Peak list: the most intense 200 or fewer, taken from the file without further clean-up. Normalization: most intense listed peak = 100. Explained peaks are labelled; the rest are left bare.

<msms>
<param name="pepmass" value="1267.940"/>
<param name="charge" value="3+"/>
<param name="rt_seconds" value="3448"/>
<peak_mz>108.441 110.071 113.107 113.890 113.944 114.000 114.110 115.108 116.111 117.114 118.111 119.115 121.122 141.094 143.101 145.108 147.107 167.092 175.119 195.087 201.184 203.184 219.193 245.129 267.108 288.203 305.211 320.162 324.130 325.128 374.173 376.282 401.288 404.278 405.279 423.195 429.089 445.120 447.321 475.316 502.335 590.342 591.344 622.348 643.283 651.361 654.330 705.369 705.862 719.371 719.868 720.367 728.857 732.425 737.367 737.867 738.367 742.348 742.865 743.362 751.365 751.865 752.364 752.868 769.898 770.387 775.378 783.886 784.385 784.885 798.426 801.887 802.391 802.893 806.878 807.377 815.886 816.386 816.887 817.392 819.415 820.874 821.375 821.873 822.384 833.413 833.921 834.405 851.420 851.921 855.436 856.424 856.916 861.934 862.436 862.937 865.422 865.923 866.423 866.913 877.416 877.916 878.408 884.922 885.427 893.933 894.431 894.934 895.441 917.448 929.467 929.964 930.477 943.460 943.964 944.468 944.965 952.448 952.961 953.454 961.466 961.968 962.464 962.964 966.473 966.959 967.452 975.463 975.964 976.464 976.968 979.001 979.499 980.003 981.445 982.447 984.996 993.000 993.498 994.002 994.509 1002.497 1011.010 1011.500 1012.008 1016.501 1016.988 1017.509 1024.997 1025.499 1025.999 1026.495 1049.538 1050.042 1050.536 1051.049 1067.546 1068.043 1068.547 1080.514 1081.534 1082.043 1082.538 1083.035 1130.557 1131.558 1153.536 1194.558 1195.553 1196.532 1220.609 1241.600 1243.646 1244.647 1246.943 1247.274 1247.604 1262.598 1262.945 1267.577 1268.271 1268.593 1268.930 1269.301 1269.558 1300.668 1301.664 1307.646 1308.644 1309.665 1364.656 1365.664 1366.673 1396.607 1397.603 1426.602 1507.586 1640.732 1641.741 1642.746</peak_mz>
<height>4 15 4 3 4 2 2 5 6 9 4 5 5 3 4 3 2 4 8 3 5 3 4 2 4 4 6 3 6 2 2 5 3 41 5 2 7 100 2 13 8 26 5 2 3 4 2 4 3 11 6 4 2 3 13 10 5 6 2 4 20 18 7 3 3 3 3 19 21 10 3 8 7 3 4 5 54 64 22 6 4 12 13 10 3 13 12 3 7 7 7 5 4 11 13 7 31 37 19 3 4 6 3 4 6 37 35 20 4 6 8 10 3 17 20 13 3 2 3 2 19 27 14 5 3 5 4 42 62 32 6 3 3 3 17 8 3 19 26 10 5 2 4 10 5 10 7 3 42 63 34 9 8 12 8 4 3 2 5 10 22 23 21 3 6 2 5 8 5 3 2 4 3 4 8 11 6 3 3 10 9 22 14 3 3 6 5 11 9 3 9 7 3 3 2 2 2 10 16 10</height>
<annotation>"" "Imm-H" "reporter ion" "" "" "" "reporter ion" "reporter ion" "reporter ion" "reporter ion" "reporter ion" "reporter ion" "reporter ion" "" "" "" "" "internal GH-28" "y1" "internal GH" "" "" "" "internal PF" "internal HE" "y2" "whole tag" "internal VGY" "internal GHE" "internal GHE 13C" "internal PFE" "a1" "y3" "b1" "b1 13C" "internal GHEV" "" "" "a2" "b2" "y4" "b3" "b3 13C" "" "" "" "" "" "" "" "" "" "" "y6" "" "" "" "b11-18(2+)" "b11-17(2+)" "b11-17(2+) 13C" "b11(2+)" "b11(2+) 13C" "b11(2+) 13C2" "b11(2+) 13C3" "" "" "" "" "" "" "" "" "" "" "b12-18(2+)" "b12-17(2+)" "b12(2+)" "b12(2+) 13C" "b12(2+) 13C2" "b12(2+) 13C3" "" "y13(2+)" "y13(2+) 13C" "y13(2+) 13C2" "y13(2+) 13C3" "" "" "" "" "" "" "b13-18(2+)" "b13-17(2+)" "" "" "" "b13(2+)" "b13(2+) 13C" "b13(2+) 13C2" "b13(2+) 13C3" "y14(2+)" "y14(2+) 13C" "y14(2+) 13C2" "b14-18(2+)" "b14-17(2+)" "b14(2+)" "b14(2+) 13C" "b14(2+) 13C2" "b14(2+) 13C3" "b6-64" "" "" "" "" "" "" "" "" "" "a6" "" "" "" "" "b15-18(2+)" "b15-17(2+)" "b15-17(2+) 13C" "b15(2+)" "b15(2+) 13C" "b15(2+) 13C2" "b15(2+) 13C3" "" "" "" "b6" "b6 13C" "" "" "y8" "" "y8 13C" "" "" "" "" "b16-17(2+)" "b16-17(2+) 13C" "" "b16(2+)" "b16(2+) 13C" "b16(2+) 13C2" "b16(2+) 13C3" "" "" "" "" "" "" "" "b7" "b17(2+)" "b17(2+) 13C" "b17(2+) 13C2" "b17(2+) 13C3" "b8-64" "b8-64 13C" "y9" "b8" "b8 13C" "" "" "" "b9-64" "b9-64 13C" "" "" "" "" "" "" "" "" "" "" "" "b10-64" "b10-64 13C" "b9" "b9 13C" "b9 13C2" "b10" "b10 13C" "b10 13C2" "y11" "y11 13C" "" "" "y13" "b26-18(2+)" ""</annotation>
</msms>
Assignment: [iTRAQ8plex]-VADEM[Oxidation]DVNIGHEVGYVIPFENC[Carbamidomethyl]C[Carbamidomethyl]TTETILR
Probability correct: 0.99
PTMs: an iTRAQ 8-plex tag on the N-terminus, oxidation on M5, carbamidomethylation on C22 and carbamidomethylation on C23 | Formula: C156[13C]7H257N42[15N]O55S3 | Theoretical neutral mass: 3800.8003 Da | Intensity explained: 63% | Cleavages seen: 23 of 29 | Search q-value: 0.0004 | Source protein: Putative pre-mRNA-splicing factor ATP-dependent RNA helicase DHX32 (Dhx32, A6HX39) | Residues: 137-166 | Order not fixed by the main ion series: E4-D6, P18-F19, E20-N21, C23-T24, T25-E26

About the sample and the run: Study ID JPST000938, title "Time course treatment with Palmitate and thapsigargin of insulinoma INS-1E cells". Derived from Rattus rattus. Conditions of this sample: material: INS-1E insulinoma cells; strain: INS-1E. Protein cleavage by trypsin. These are HCD spectra acquired on LTQ Orbitrap Velos.